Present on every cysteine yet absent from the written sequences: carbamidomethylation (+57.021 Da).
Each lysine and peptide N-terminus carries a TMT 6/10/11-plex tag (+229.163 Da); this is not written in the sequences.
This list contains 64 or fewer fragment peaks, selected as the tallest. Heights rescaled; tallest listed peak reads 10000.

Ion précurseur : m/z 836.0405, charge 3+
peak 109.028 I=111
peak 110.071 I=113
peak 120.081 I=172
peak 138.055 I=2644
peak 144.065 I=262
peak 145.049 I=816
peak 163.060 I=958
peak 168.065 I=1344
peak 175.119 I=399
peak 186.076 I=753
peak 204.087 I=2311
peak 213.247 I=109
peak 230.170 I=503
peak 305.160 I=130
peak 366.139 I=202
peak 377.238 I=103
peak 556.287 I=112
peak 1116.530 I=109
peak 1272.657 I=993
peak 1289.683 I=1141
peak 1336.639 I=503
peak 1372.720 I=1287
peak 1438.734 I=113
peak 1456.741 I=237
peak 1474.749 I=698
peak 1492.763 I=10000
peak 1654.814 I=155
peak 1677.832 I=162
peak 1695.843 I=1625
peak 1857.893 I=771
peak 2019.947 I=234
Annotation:
* 175.12 = y1 +R
* 556.29 = y4 +SFF
* 377.24 = b1 +F
* 305.16 = y2-NH3
* 138.06 = HexNAc fragment oxonium
* 144.07 = HexNAc fragment oxonium
* 168.07 = HexNAc-2H2O oxonium
* 186.08 = HexNAc-H2O oxonium
* 204.09 = HexNAc oxonium
* 366.14 = HexHexNAc oxonium
* 1289.68 = Y0
* 1492.76 = Y1
* 1695.84 = Y2
* 1857.89 = Y3
* 2019.95 = Y4
* 120.08 = imm. F
* 230.17 = whole tag
Best candidate: FN[Glycan:HexNAc2Hex5]GSVSFFR
Match confidence: probable, 90%
Modified residues: an N-glycan of composition HexNAc2Hex5 on N2 | Molecular formula: C104[13C]4H165N16[15N]O50 | Monoisotopic mass: 2505.0996 Da | Bond coverage: 3 of 8 | Protein match: Microfibril-associated glycoprotein 4 (MFAP4, P55083) | Neutral mass: 2505.100 Da | Residues the ladder does not order: N2-V5, S6-F8

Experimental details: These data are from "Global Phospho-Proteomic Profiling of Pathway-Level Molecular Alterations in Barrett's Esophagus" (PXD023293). The analysed material came from Homo sapiens. Recorded for this sample: material: esophageal biopsy; multiplexed: Barrett's esophagus, paired adjacent normal and non-Barrett's control biopsies. Protease for the digest: trypsin. Measured on Q Exactive HF-X. Multiply charged fragments may be listed at their singly charged m/z, since the data were charge-deconvoluted.